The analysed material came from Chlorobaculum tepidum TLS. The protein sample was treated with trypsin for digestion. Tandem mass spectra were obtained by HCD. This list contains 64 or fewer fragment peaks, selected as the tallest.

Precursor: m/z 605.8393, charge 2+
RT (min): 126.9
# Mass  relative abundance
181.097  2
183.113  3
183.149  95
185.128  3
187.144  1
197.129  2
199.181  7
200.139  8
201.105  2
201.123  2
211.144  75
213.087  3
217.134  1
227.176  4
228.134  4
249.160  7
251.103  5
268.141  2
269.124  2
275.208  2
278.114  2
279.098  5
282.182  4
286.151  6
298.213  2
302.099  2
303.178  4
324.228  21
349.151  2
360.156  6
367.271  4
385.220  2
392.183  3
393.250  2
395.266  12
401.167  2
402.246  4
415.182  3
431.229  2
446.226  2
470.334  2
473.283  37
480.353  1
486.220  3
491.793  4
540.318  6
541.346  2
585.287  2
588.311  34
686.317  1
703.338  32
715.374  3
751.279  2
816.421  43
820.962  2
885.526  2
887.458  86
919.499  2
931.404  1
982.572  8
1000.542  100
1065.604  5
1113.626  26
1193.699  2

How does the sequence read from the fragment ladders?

Precursor at m/z 605.8393 and 2+, hence neutral mass 1209.664 Da.

The y ions, taken from the C-terminus, build up from water plus a proton (19.018):
y2 303.178: +284.160 = tentatively Q + R, order unknown
y3 402.246: +99.068 = V
y4 473.283: +71.037 = A
y5 588.311: +115.028 = D
y6 703.338: +115.027 = D
y7 816.421: +113.083 = L/I
y8 887.458: +71.037 = A
y9 1000.542: +113.084 = L/I
y10 1113.626: +113.084 = L/I
From the last y ion up to MH+: 97.05 = P

The b-ion series, read from the N-terminus, with a start of 1.007 (one proton):
b2 211.144: +210.137 = tentatively L/I + P, order unknown
b3 324.228: +113.084 = L/I
b4 395.266: +71.038 = A

So far the sequence reads PLLALDDAV[284.160], with masses in place of the unread parts. Each L may be isoleucine.

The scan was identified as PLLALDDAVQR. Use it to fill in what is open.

- QR: calculated 284.160, observed 284.160
The whole peptide comes to 1209.672 Da, against 1209.664 measured.

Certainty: fairly confident, 90%
Fragment ions: 183.149 a2; 185.128 internal-LA; 199.181 internal-LL-CO; 200.139 internal-VQ-CO; 211.144 b2; 227.176 internal-LL; 228.134 internal-VQ; 286.151 y2-NH3; 298.213 internal-LLA; 302.099 internal-DDA; 303.178 y2; 324.228 b3; 367.271 a4; 385.220 y3-NH3; 395.266 b4; 401.167 internal-DDAV; 402.246 y3; 415.182 internal-ALDD; 473.283 y4; 588.311 y5; 686.317 y6-NH3; 703.338 y6; 816.421 y7; 887.458 y8; 1000.542 y9; 1113.626 y10